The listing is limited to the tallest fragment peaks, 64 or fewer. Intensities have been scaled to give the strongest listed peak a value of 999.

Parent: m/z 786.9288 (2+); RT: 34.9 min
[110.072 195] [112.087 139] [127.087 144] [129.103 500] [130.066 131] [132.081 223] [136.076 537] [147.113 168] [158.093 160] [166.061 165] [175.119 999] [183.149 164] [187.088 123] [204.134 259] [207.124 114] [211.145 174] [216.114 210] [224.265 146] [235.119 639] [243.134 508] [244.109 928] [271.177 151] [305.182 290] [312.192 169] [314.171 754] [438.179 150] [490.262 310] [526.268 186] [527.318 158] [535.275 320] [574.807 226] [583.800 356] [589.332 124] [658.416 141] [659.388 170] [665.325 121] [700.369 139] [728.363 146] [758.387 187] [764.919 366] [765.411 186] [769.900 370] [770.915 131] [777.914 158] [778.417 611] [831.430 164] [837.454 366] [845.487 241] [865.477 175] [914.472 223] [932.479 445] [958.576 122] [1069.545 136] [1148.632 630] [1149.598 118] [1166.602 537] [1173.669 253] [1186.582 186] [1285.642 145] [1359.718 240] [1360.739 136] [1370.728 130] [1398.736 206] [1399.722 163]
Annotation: imm(R-NH3) = 112.087; y1-NH3 = 158.093; y1 = 175.119; y2-NH3 = 271.177; y6 = 659.388; b6 = 728.363; precursor-H2O 2+ = 777.914; precursor-NH3 2+ = 778.417; y8 = 845.487; b8 = 914.472; y9 = 958.576; y11 = 1173.669; b11 = 1186.582; b12 = 1285.642; y13 = 1359.718; b13 = 1398.736
Proposed peptide: (+57.02)-RGENTISVTGNVLR
Assignment confidence: 55%
Competing matches: RGE(+57.02)NTISVTGNVLR (20%); another sequence or form (25%)
Precursor neutral mass: 1571.843 Da

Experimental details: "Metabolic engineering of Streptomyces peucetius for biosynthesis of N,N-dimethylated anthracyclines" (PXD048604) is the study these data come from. Sample source (organism): Streptomyces peucetius subsp. caesius. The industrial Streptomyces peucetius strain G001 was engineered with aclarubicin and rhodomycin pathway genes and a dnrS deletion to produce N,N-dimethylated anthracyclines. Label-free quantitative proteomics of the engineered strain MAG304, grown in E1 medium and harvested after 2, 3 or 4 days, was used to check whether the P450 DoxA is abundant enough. The protease here was trypsin. Fragmentation: HCD; instrument: Q Exactive HF.